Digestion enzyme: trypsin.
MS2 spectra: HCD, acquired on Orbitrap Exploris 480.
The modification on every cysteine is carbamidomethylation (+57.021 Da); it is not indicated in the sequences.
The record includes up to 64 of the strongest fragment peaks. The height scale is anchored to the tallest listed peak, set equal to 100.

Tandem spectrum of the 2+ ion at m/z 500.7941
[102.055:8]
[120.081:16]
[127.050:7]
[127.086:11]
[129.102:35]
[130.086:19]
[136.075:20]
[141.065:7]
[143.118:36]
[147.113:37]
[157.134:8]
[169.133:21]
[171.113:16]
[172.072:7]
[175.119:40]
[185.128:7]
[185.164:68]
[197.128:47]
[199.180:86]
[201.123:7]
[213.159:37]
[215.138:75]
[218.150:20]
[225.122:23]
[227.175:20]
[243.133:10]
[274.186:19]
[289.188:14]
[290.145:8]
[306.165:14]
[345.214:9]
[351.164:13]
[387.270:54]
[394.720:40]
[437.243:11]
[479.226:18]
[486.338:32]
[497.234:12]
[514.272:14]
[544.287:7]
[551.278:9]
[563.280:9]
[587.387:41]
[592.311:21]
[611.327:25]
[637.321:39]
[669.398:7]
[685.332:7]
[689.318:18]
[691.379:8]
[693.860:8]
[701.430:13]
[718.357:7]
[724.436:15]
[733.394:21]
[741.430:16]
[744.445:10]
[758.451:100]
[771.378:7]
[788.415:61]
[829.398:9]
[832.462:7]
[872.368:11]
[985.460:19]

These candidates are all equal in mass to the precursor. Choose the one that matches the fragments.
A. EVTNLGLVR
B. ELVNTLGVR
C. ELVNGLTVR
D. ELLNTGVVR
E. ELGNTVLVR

Answer: E (ELGNTVLVR).

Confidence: firm, 99%
Ions assigned:
a1: 102.055
y1: 175.119
a2: 215.138
b2-H2O: 225.122
b2: 243.133
y2: 274.186
y3: 387.270
y4: 486.338
b5-H2O: 497.234
y5: 587.387
y6: 701.430
y7-NH3: 741.430
y7: 758.451
Further peaks fit a co-eluting peptide: GLVGIAM[Oxidation]PTK/2 at m/z 501.79, with y1 147.113, b2 171.113, y3 345.214, y5 563.280, y7 733.394, y8 832.462